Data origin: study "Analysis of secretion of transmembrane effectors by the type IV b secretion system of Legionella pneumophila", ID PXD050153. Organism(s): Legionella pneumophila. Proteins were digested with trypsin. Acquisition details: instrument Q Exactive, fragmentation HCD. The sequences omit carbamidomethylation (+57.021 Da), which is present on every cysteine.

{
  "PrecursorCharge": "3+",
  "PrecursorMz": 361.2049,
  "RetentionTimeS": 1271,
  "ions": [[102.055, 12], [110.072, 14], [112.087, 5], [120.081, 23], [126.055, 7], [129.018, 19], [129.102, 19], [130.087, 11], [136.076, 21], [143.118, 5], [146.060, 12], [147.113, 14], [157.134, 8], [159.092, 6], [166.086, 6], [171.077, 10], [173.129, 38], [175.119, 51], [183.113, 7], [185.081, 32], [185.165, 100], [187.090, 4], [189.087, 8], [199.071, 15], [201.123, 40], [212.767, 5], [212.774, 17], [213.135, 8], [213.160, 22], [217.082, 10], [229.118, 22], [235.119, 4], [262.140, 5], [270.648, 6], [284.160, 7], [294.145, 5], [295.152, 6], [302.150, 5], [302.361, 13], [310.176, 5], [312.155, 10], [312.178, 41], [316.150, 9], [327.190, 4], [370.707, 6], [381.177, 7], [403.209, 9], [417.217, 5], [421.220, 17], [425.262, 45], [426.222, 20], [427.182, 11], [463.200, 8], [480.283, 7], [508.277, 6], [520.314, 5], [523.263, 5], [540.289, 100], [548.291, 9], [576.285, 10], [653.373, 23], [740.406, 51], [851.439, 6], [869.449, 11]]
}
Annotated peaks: 175.119 [y1] | 312.178 [y2] | 425.262 [y3] | 213.135 [y3^2+] | 540.289 [y4] | 270.648 [y4^2+] | 653.373 [y5] | 327.190 [y5^2+] | 740.406 [y6] | 370.707 [y6^2+] | 869.449 [y7] | 213.160 [b2] | 295.152 [y2-NH3] | 523.263 [y4-NH3] | 851.439 [y7-H2O] | 426.222 [y7-H2O^2+] | 185.165 [a2] | 173.129 [internal SI-CO] | 183.113 [internal SI-H2O] | 189.087 [internal ES-CO] | 199.071 [internal ES-H2O] | 201.123 [internal SI] | 217.082 [internal ES] | 229.118 [internal VE] | 316.150 [internal VES] | 102.055 [E immonium] | 110.072 [H immonium] | 112.087 [R-NH3 immonium]
Suggested sequence: LVESIDLHR (confidence 99%)
PTMs: none
Monoisotopic mass: 1080.5928 Da
Explained intensity: 65%
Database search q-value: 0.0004